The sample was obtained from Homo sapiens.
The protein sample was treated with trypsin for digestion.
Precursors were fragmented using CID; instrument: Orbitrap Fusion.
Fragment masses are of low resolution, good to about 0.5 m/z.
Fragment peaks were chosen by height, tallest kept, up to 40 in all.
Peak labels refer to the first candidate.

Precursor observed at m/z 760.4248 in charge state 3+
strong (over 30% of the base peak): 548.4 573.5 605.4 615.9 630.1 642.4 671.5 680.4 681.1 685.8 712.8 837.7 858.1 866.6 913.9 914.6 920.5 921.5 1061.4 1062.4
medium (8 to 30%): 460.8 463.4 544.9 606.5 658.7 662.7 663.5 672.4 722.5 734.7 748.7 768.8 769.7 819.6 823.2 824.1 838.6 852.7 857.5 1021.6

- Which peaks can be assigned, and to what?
  548.4 = y2; 722.5 = y4; 920.5 = y6; 460.8 = y6++; 1021.6 = y7; 819.6 = y12++; 642.4 = b3; 463.4 = b5++; 544.9 = b6++; 573.5 = b7++; 680.4 = b9++; 823.2 = b12++; 866.6 = b13++; 857.5 = b13-H2O++; 630.1 = b8++ or y14+++; 921.5 = y6 13C

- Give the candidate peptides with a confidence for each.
  (tmtpro)-SLHPWYGITPTSSPK(tmtpro), 0.99

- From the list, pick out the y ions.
  y2, y4, y6, y7 and y12.

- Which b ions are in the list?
  b3, b5, b6, b7, b9, b12 and b13.

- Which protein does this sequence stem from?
  MICAL-like protein 1 (MICALL1, Q8N3F8), residues 459 to 473.